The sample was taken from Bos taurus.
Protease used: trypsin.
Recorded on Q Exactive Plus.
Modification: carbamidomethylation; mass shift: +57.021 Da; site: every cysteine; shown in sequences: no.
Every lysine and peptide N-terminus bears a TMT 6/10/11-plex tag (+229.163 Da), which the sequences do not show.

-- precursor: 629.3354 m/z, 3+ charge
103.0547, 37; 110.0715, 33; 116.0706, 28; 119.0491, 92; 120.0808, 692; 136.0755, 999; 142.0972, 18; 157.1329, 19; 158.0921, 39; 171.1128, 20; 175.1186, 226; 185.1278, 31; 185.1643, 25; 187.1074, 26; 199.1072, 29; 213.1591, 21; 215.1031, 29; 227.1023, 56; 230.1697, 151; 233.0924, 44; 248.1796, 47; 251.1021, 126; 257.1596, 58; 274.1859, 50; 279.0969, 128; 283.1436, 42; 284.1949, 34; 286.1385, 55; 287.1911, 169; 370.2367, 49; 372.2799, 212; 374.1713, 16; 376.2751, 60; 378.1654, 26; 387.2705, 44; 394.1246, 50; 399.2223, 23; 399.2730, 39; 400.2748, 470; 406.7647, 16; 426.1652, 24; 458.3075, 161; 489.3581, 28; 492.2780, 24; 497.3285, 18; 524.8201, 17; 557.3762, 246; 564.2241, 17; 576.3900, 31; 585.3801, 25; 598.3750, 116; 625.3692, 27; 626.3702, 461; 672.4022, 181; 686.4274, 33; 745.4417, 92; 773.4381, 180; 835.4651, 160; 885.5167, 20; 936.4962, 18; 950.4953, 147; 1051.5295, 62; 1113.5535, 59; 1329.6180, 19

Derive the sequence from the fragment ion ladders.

The precursor at m/z 629.3354, charge 3+, has a neutral mass of 1884.984 Da.

y series, read from the C-terminus, starting from water plus a proton (19.018):
y1 175.1186: +156.1008 = R
y2 274.1859: +99.0673 = V
y3 387.2705: +113.0846 = L/I
y4 458.3075: +71.0370 = A
y5 557.3762: +99.0687 = V
y6 672.4022: +115.0260 = D
y7 835.4651: +163.0629 = Y
y8 950.4953: +115.0302 = D
y9 1113.5535: +163.0582 = Y
Mass difference, last y ion to MH+: 772.44 = residues not identified by this step

b ions: N-terminus first, starting mass one proton (1.007):
b1 287.1911: +286.1838 = G with the terminal +229.16
b2 400.2748: +113.0837 = L/I
b3 497.3285: +97.0537 = P
b4 626.3702: +129.0417 = E
b5 773.4381: +147.0679 = F
b6 936.4962: +163.0581 = Y
b7 1051.5295: +115.0333 = D
b9 1329.6180: +278.0885 = a gap that fits D + Y, or M + M(+15.99) (order open)

The assignment is GIPEFYDYDVALVR, and calculation gives its mass as 1884.982 Da. The masses do not tell L from I, so that choice is not read from the ladders.

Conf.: 0.99
Fragment annotation:
mz,ion
120.08,imm. F
136.08,imm. Y
157.13,internal-AL-CO
158.09,y1-NH3
171.11,internal-VA
175.12,y1
185.13,internal-AL
185.16,internal-LV-CO
187.11,internal-DV-CO
199.11,internal-PE-CO
213.16,internal-LV
215.10,internal-DV
227.10,internal-PE
230.17,intact tag
251.10,internal-YD-CO
257.16,y2-NH3
274.19,y2
279.10,internal-YD
284.19,internal-VAL
286.14,internal-DVA
287.19,b1
372.28,a2
374.17,internal-PEF
378.17,internal-YDV
387.27,y3
394.12,internal-DYD
399.22,internal-DVAL
400.27,b2
426.17,internal-FYD
458.31,y4
497.33,b3
557.38,y5
598.38,a4
626.37,b4
672.40,y6
745.44,a5
773.44,b5
835.47,y7
936.50,b6
950.50,y8
1051.53,b7
1113.55,y9
1329.62,b9